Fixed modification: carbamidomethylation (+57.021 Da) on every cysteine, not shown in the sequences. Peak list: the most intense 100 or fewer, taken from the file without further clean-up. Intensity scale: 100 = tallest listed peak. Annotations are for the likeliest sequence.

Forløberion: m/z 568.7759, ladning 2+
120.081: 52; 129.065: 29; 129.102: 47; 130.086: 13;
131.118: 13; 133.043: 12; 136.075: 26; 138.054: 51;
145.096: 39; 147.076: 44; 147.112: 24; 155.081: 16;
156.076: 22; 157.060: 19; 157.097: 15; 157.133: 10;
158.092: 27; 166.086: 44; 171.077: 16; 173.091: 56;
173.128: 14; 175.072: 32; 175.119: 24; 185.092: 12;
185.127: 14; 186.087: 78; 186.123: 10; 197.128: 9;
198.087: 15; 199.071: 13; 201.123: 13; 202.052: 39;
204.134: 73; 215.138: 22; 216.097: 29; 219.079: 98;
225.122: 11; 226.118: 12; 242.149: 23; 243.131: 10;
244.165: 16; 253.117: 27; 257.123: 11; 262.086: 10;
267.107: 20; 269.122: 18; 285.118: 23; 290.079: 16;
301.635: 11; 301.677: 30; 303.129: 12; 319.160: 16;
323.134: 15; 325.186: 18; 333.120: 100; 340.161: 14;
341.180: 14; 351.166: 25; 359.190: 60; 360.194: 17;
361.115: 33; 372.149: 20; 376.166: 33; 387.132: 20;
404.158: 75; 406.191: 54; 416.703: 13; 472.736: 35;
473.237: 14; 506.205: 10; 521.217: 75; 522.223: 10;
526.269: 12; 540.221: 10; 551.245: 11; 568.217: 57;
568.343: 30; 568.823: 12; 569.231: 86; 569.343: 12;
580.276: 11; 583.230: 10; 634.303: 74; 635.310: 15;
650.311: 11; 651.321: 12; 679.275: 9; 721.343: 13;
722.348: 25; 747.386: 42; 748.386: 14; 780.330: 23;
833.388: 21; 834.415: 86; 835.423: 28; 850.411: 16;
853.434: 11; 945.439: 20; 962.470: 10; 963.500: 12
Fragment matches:
y1 +K: 147.112
y2 +G: 204.134
y3 +D: 319.160
y4 +S: 406.191
y5 +D: 521.217
y6 +L: 634.303
y7 +L: 747.386
y8 +S: 834.415
y9 +Q: 962.470
b2 +SS: 175.072
b3 +Q: 303.129
y1-H2O: 129.102
y1-NH3: 130.086
y2-H2O: 186.123
y9-NH3: 945.439
y9-H2O^2: 472.736
b2-H2O: 157.060
b3-H2O: 285.118
b4-H2O: 372.149
a2: 147.076
y9-H2O^2 isotope: 473.237
y5 isotope: 522.223
y6 isotope: 635.310
y7 isotope: 748.386
y8 isotope: 835.423
Assignment: SSQSLLDSDGK
Match probability: 0.99
Theoretical neutral mass: 1135.5357 Da | Backbone bonds with an ion: 9 of 10 | Order not shown by the fragments: none

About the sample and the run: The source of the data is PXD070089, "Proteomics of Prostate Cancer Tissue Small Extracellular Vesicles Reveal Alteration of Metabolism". The sample was prepared from Mus musculus. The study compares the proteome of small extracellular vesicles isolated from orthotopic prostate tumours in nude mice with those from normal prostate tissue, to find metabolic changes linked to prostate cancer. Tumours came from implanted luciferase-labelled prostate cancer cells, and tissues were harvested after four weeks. sEVs isolated by ultracentrifugation with an iodixanol cushion; urea lysis, reduction and alkylation, acetone precipitation, trypsin digestion, C18 desalting; label-free LC-MS/MS on a Q Exactive HF. Protease for the digest: trypsin. For these measurements the instrument was Q Exactive HF and fragmentation was done by HCD.